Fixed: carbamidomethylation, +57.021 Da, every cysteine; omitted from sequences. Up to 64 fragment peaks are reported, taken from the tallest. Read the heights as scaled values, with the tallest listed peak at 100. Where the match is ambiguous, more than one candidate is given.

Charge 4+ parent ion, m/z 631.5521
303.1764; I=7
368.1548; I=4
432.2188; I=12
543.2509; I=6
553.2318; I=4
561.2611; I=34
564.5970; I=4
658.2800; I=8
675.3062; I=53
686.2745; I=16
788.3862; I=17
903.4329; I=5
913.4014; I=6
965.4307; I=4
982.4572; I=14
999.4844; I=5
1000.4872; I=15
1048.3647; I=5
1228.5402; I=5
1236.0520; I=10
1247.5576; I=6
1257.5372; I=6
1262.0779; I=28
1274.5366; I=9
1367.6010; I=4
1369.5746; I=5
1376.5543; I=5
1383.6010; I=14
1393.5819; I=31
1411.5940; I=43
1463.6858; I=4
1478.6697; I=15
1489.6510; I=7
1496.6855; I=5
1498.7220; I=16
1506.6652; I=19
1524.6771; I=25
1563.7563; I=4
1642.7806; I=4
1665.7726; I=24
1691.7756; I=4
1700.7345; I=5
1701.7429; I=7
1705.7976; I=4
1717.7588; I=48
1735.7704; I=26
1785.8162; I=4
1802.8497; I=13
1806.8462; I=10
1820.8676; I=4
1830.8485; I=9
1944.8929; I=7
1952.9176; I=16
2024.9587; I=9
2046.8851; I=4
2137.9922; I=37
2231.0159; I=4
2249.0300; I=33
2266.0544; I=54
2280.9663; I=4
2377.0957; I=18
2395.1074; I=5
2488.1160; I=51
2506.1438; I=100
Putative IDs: {"EQQNAFYEILHLPNLNEEQR plus a potassium ion in place of a proton (+37.956 Da), site not determined": "90%"}
Organism: Staphylococcus aureus
Observed mass: 2522.179 Da
What each peak is: 303.1764 (y2+), 432.2188 (y3+), 561.2611 (y4+), 675.3062 (y5+), 788.3862 (y6+), 999.4844 (y8+), 1642.7806 (y13+), 903.4329 (y14++), 1952.9176 (y15+), 2137.9922 (y17+), 2266.0544 (y18+), 1048.3647 (b8+), 1274.5366 (b10+), 1411.5940 (b11+), 1524.6771 (b12+), 1735.7704 (b14+), 543.2509 (y4-H2O+), 658.2800 (y5-NH3+), 982.4572 (y8-NH3+), 2249.0300 (y18-NH3+), 2377.0957 (y19-NH3+), 368.1548 (b3-H2O+), 553.2318 (b5-H2O+), 1393.5819 (b11-H2O+), 1506.6652 (b12-H2O+), 1717.7588 (b14-H2O+), 1830.8485 (b15-H2O+), 1944.8929 (b16-H2O+), 1383.6010 (a11+), 1496.6855 (a12+), 1262.0779 (precursor++)

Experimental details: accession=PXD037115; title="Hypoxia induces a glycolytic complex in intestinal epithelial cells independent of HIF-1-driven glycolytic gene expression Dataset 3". The sample comes from Homo sapiens. Proteolysis was carried out with trypsin. Recorded on Q Exactive. Fragment peaks have been charge-reduced to 1+ wherever their charge could be determined.